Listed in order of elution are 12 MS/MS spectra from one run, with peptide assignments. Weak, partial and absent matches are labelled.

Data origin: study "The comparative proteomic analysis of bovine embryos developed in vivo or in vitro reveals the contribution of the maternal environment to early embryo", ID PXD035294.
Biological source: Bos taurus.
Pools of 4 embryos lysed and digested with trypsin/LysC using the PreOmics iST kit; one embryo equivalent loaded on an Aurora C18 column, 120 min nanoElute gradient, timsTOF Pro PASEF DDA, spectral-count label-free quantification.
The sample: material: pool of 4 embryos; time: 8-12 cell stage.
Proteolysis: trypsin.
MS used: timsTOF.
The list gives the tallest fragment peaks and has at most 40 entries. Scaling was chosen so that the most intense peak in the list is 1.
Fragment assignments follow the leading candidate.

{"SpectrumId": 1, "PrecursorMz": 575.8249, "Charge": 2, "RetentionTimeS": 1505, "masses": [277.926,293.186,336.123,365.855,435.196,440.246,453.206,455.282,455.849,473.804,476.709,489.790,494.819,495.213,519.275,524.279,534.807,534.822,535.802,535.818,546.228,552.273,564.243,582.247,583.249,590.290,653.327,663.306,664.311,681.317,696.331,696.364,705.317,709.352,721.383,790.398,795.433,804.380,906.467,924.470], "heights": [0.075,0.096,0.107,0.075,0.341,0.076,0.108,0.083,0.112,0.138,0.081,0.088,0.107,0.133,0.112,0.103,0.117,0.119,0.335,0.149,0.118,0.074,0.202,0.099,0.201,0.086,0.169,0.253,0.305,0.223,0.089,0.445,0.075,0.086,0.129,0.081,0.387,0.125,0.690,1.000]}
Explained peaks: 696.364 [y6] | 795.433 [y7] | 924.470 [y8] | 519.275 [y9 2+] | 455.282 [b4] | 721.383 [b6] | 906.467 [y8-H2O] | 790.398 [b7-H2O] | 453.206 [int(VEHS)] | 495.213 [int(EVEH)]
Best match: LIEVEHSVPK (confidence 0.99)
Modified residues: none
Monoisotopic mass: 1149.6394 Da
Error: -3.6 ppm
From protein: Insulin like growth factor 2 mRNA binding protein 3 (IGF2BP3, A0AAA9S0Y0)

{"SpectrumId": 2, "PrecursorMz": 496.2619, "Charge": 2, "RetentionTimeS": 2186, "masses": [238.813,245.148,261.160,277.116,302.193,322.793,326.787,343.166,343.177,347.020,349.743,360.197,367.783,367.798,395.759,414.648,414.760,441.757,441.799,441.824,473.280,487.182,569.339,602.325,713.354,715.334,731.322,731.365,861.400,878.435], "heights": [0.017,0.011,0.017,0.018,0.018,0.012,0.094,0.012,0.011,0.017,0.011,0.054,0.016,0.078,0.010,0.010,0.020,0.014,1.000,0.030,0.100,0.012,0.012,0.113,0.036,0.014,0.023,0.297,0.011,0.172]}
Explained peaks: 360.197 [y3] | 473.280 [y4] | 602.325 [y5] | 731.365 [y6] | 878.435 [y7] | 261.160 [b2] | 343.177 [y3-NH3] | 713.354 [y6-H2O] | 861.400 [y7-NH3]
Best match: IFEELGQR (confidence 0.99)
Modified residues: none
Monoisotopic mass: 990.5134 Da
Error: -4.2 ppm
From protein: Heat shock protein 105 kDa (HSPH1, Q0IIM3)

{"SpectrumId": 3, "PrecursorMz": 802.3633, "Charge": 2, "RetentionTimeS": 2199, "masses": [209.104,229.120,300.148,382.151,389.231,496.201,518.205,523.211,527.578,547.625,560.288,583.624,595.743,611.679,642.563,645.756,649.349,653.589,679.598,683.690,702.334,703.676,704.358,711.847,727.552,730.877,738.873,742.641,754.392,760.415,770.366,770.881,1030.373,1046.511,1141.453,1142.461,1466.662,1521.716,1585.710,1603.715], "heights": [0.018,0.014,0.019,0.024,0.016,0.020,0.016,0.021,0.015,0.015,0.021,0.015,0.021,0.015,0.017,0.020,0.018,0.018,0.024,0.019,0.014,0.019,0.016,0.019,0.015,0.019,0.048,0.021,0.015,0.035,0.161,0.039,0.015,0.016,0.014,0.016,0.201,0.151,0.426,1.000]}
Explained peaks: 1466.662 [y12] | 382.151 [b3] | 770.366 [parent-CH4SO 2+]
Best match: HPM(+15.99)C(+57.02)NIEELM(+15.99)LGK (confidence 0.60) / other (confidence 0.40)

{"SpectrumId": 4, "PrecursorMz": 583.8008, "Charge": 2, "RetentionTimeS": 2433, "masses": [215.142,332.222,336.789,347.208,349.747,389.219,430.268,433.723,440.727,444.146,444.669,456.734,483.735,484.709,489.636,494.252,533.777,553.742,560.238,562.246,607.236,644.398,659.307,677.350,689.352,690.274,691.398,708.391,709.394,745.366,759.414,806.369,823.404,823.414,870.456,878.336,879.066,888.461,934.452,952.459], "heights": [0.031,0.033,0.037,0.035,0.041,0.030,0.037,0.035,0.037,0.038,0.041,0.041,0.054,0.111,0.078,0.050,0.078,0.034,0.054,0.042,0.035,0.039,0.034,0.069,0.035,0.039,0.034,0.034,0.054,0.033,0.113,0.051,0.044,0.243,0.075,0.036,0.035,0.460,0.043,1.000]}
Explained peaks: 708.391 [y6] | 823.414 [y7] | 952.459 [y8] | 215.142 [b2] | 430.268 [y4-CH4SO] | 644.398 [y6-CH4SO] | 888.461 [y8-CH4SO] | 934.452 [y8-H2O]
Best match: TIEDTLM(+15.99)TVK (confidence 0.90)
Modified residues: oxidation on M7
Monoisotopic mass: 1165.5900 Da
Error: -2.6 ppm
From protein: ADP ribosylation factor interacting protein 1 (ARFIP1, F1MAV2)

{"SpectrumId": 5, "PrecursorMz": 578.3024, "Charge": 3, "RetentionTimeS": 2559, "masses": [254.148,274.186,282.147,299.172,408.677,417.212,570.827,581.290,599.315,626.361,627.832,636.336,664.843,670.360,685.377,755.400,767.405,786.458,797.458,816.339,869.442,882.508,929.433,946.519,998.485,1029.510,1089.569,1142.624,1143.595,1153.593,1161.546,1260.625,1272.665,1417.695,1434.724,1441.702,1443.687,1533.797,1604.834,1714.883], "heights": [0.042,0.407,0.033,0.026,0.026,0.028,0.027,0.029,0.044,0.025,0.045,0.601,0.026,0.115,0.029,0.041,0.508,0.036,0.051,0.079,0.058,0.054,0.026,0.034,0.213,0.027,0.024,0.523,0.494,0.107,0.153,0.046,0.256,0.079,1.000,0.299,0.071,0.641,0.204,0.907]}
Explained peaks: 274.186 [y2] | 786.458 [y7] | 1142.624 [y10] | 636.336 [y11 2+] | 1434.724 [y12] | 1533.797 [y13] | 767.405 [y13 2+] | 1604.834 [y14] | 299.172 [b3] | 599.315 [y5-NH3] | 670.360 [y6-NH3] | 882.508 [y8-NH3] | 627.832 [y11-NH3 2+] | 1417.695 [y12-NH3] | 282.147 [b3-NH3] | 816.339 [b7-H2O] | 929.433 [b8-H2O] | 1441.702 [b13-H2O]
Best match: QAVYENELVAARDVR (confidence 0.99)
Modified residues: none
Monoisotopic mass: 1731.8904 Da
Error: -2.9 ppm
From protein: Zona pellucida sperm-binding protein 4 (ZP4, Q9BH11)

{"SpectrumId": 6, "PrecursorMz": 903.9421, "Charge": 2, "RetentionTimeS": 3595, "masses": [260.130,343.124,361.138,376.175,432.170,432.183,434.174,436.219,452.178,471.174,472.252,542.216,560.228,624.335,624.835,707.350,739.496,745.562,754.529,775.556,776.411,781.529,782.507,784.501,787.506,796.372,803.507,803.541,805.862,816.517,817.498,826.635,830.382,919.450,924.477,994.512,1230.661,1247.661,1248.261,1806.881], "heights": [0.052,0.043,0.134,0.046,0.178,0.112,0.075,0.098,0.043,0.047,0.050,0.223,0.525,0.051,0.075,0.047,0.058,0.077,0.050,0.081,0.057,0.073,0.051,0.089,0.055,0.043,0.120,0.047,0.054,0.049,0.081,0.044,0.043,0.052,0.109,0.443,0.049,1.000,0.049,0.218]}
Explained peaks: 776.411 [y7] | 994.512 [y9] | 1247.661 [y12] | 624.335 [y12 2+] | 361.138 [b4] | 432.170 [b5] | 560.228 [b6] | 343.124 [b4-H2O] | 542.216 [b6-H2O] | 1806.881 [parent] | 472.252 [int(PGVAF)] | 624.835 [y12 2+ M+1]
Best match: DSSAAQPGVAFSVDNTIK (confidence 0.90)
Modified residues: none
Monoisotopic mass: 1805.8796 Da
Error: -5.5 ppm
From protein: Leucine-rich repeat protein SHOC-2 (SHOC2, A6QLV3)

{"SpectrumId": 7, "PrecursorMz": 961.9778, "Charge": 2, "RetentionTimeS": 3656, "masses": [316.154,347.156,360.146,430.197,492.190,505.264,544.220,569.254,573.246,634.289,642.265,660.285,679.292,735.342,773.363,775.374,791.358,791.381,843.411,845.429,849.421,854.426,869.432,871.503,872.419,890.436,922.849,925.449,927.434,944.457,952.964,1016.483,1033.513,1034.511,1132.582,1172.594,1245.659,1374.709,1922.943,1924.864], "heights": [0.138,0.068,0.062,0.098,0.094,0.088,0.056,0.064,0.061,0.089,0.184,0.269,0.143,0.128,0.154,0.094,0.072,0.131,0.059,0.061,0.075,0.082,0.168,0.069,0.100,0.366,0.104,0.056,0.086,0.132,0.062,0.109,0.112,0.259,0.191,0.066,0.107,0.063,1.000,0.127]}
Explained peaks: 505.264 [y4] | 735.342 [y6] | 1033.513 [y9] | 1132.582 [y10] | 1245.659 [y11] | 1374.709 [y12] | 791.381 [b8] | 890.436 [b9] | 944.457 [y8-H2O] | 1016.483 [y9-NH3] | 430.197 [b5-H2O] | 660.285 [b7-H2O] | 773.363 [b8-H2O] | 872.419 [b9-H2O] | 952.964 [parent-H2O 2+] | 1922.943 [parent]
Best match: SVSSSTELVANLTEQTEK (confidence 0.90)
Modified residues: none
Monoisotopic mass: 1921.9480 Da
Error: -3.6 ppm
From protein: AT-hook containing transcription factor 1 (AHCTF1, A0ABI0NZI5)

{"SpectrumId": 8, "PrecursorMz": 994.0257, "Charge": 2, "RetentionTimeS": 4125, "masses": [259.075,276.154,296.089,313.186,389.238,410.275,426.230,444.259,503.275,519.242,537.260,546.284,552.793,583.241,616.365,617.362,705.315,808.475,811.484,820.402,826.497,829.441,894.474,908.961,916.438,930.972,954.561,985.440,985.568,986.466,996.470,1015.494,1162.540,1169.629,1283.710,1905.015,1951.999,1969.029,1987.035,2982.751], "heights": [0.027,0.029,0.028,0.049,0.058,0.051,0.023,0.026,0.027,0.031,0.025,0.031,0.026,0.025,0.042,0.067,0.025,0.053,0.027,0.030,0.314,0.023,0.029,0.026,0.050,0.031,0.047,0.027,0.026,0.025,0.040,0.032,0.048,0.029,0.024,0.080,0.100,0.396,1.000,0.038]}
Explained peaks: 276.154 [y2] | 389.238 [y3] | 503.275 [y4] | 616.365 [y5] | 826.497 [y7] | 954.561 [y8] | 1169.629 [y10] | 894.474 [y16 2+] | 313.186 [b3] | 705.315 [b7] | 808.475 [y7-H2O] | 1015.494 [b10-H2O] | 1987.035 [parent]
Best match: QALASM(+15.99)SLNTQPILNLEK (confidence 0.99)
Modified residues: oxidation on M6
Monoisotopic mass: 1986.0456 Da
Error: -4.4 ppm
From protein: MAP kinase-activating death domain protein (MADD, A0AAA9S059)

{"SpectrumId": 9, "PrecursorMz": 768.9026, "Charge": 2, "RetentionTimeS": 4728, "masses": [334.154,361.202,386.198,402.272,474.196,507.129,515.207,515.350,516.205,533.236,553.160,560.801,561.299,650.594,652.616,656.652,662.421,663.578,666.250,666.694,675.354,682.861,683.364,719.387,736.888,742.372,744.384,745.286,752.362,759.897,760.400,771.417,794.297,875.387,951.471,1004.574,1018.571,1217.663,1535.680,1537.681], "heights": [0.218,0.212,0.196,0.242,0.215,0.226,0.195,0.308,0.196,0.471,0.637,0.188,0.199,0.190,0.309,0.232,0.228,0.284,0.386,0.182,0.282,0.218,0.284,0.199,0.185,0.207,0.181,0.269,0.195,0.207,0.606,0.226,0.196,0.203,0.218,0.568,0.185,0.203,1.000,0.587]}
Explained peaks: 402.272 [y4] | 515.350 [y5] | 662.421 [y6] | 1004.574 [y9] | 682.861 [y12 2+] | 533.236 [b5] | 875.387 [b8] | 516.205 [b5-NH3] | 745.286 [b7-NH3] | 759.897 [parent-H2O 2+] | 760.400 [parent-NH3 2+] | 683.364 [y12 2+ M+1]
Best match: TAM(+15.99)NVNDLFLAIAK (confidence 0.90)
Modified residues: oxidation on M3
Monoisotopic mass: 1535.8018 Da
Error: -7.2 ppm
From protein: RAB5B, member RAS onco family (RAB5B, F1MNI4)

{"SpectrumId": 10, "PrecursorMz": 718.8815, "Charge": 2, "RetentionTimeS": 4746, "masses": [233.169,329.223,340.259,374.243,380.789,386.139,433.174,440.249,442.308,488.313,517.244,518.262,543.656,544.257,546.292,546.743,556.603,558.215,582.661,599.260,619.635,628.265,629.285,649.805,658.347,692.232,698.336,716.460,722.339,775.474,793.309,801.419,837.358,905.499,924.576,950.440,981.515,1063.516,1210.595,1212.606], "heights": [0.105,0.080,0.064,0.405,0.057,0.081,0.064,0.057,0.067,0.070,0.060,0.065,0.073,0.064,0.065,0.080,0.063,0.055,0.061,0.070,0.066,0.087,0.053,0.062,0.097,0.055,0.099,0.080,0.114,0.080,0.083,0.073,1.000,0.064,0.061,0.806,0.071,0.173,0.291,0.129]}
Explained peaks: 722.339 [y6] | 837.358 [y7] | 950.440 [y8] | 1063.516 [y9] | 1210.595 [y10] | 374.243 [b3] | 433.174 [int(LDGM(+15.99))]
Best match: ILFILDGM(+15.99)EELK (confidence 0.90)
Modified residues: oxidation on M8
Monoisotopic mass: 1435.7633 Da
Error: -10.3 ppm
From protein: NACHT, LRR and PYD domains-containing protein 9 (NLRP9, Q288C4)

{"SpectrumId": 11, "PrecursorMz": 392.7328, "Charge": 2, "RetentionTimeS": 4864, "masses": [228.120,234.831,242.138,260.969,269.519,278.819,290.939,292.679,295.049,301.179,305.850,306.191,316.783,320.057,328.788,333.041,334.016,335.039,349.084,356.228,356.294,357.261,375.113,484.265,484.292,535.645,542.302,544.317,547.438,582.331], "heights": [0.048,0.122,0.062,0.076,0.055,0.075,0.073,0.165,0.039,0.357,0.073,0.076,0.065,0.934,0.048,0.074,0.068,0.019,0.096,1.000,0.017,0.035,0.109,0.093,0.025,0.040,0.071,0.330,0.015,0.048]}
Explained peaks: 356.228 [b3] | 484.292 [b4]
Best match: LNKQGPK (confidence 0.20) / INKQGPK (confidence 0.20) / other (confidence 0.60)
The I/L forms fit the peaks equally well.

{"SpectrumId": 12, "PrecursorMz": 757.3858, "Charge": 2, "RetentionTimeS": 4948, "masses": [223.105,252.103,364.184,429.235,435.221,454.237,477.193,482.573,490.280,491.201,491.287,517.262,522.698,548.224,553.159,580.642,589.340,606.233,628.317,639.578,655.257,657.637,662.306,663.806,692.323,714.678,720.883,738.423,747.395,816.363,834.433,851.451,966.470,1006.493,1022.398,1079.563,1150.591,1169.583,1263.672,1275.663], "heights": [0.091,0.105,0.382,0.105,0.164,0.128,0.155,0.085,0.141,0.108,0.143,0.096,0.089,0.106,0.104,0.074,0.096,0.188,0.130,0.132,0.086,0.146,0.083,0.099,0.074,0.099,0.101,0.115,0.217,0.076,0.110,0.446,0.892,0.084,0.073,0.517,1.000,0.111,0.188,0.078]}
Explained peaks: 490.280 [y4] | 851.451 [y7] | 966.470 [y8] | 1079.563 [y9] | 1150.591 [y10] | 1263.672 [y11] | 364.184 [b3] | 435.221 [b4] | 223.105 [a2] | 477.193 [int(DDFV)]
Best match: SYIALDDFVEITK (confidence 0.99)
Modified residues: none
Monoisotopic mass: 1512.7712 Da
Error: -9.3 ppm
From protein: Wolframin (WFS1, G3N348)